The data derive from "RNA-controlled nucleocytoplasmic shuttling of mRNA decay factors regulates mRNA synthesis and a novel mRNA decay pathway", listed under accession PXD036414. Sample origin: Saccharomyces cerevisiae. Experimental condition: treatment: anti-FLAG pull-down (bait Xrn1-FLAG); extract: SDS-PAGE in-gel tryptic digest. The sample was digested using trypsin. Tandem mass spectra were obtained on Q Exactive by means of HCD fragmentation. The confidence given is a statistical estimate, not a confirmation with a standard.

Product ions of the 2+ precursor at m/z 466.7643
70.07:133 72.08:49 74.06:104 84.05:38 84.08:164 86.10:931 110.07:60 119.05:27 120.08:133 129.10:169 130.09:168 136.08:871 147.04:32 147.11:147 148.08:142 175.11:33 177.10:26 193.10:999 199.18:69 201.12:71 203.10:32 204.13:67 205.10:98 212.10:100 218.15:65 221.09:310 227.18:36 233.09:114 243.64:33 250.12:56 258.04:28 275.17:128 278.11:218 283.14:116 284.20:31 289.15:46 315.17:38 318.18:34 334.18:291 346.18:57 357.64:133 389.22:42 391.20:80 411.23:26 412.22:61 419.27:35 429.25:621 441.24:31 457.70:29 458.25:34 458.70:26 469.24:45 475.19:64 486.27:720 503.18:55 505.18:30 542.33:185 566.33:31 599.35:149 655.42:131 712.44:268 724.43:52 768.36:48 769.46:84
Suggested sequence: [Carbamidomethyl]-YGLLPNAK - likely
Observed mass: 931.514 Da
Identified fragments: {"immonium P": 70.07, "immonium K-NH3": 84.08, "immonium L/I": 86.10, "y1-H2O": 129.10, "y1-NH3": 130.09, "immonium Y": 136.08, "y1": 147.11, "a1": 193.10, "internal-LL-CO": 199.18, "y2-NH3": 201.12, "internal-PN": 212.10, "y2": 218.15, "b1": 221.09, "internal-LL": 227.18, "a2": 250.12, "b2": 278.11, "internal-PNA": 283.14, "internal-GLL": 284.20, "y3-NH3": 315.17, "b3": 391.20, "y4-H2O": 411.23, "y4-NH3": 412.22, "y4": 429.25, "prec-NH3^2": 458.25, "b4-H2O": 486.27, "y5": 542.33, "y6": 655.42, "y7": 712.44}